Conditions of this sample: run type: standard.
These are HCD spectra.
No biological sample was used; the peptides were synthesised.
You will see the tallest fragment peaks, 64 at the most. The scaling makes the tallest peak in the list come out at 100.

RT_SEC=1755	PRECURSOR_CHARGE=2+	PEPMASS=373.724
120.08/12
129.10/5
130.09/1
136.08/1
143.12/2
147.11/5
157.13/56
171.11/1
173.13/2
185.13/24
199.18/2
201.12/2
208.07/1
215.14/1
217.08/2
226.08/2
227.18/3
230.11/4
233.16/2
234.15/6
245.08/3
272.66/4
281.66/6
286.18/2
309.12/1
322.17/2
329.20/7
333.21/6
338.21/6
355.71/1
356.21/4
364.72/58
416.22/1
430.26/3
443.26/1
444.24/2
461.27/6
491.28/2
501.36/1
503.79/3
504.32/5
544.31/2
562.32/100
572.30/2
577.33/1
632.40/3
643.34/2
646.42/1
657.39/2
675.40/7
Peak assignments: 147.11 (y1) | 234.15 (y2) | 333.21 (y3) | 461.27 (y4) | 562.32 (y5) | 281.66 (y5(2+)) | 675.40 (y6) | 338.21 (y6(2+)) | 185.13 (b2) | 286.18 (b3) | 129.10 (y1-H2O) | 130.09 (y1-NH3) | 443.26 (y4-H2O) | 444.24 (y4-NH3) | 544.31 (y5-H2O) | 272.66 (y5-H2O(2+)) | 657.39 (y6-H2O) | 329.20 (y6-H2O(2+)) | 157.13 (a2) | 364.72 (precursor-H2O(2+)) | 215.14 (internal-LT) | 230.11 (internal-TQ) | 416.22 (internal-TQVS)
Rank 1: ALTQVSK (confident)
Modified residues: none
Calculated mass: 745.4334 Da
Observed mass: 745.433 Da
Order not shown by the fragments: none